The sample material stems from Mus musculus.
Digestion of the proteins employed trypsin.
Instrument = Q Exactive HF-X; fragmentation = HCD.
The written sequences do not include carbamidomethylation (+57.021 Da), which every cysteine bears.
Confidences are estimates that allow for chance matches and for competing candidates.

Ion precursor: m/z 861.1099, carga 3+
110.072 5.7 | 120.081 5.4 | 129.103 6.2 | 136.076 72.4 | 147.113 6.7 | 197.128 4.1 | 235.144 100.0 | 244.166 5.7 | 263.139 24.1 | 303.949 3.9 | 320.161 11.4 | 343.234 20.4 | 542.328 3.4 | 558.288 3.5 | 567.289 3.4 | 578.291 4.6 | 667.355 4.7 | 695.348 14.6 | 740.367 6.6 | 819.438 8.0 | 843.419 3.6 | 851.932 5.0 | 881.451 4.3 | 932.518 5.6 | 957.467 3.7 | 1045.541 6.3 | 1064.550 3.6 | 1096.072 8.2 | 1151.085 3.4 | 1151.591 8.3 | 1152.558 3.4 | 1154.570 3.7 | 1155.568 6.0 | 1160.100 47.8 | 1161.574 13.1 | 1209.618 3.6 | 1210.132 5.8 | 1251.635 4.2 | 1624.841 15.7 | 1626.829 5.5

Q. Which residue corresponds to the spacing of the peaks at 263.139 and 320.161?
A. The separation is 57.022, consistent with glycine (G) at residue mass 57.021.

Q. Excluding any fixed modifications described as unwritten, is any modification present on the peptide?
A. Nope.

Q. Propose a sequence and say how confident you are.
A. YVGATTNIHPYLSTMINYAQPVK, probability 99%

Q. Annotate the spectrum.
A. 110.072 (immonium H) | 129.103 (y1-H2O) | 136.076 (immonium Y) | 147.113 (y1) | 197.128 (PV internal) | 235.144 (a2) | 263.139 (b2) | 320.161 (b3) | 343.234 (y3) | 542.328 (y5) | 819.438 (y7) | 881.451 (y15^2+) | 932.518 (y8) | 957.467 (b9) | 1045.541 (y18^2+) | 1096.072 (y19^2+) | 1151.085 (y21-H2O^2+) | 1151.591 (y21-NH3^2+) | 1160.100 (y21^2+) | 1209.618 (y22^2+) | 1251.635 (y11) | 1624.841 (y14)

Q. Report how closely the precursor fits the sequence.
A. A theoretical m/z of 861.1088 puts the error at +1.2 ppm.

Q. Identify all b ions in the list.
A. b2, b3 and b9.

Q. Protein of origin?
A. 1-phosphatidylinositol 4,5-bisphosphate phosphodiesterase (Plcb4, Q91UZ1), residues 554 to 576.